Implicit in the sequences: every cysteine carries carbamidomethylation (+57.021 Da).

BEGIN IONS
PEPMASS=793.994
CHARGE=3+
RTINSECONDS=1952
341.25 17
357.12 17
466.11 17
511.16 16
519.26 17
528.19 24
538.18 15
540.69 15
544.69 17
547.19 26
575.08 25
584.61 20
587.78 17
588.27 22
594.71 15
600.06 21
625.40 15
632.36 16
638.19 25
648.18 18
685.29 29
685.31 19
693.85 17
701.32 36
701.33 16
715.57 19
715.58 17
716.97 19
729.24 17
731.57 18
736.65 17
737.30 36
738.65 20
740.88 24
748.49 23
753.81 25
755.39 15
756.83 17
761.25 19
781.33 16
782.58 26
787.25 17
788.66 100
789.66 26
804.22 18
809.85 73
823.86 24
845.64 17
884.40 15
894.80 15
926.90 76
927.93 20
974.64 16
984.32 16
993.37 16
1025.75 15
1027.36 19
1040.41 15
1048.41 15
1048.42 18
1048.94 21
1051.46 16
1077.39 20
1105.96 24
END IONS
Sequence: GNLY(+79.97)SFGCPEYGQLGHNSDGK [good]
Share of listed intensity explained: 18% | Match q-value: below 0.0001 | Source protein: Protein RCC2 (RCC2, Q9P258) | Protein's organism: Homo sapiens | Neutral mass: 2378.960 Da | Residues the ladder does not order: G1-L3, S5-F6, P9-E10, Y11-K21
Peak annotations: b4-NH3 at 511.16; b4 at 528.19; y11++ at 588.27; y13++ at 701.33; y14++ at 781.33; y15++ at 809.85; y17++ at 926.90; y18++ at 1048.42

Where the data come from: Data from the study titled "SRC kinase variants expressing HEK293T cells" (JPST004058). The sample originates from Homo sapiens. Sample conditions: strain: HEK293T; material: cell lysate; extract: TiO2 phosphopeptide enrichment. Proteolysis was carried out with trypsin.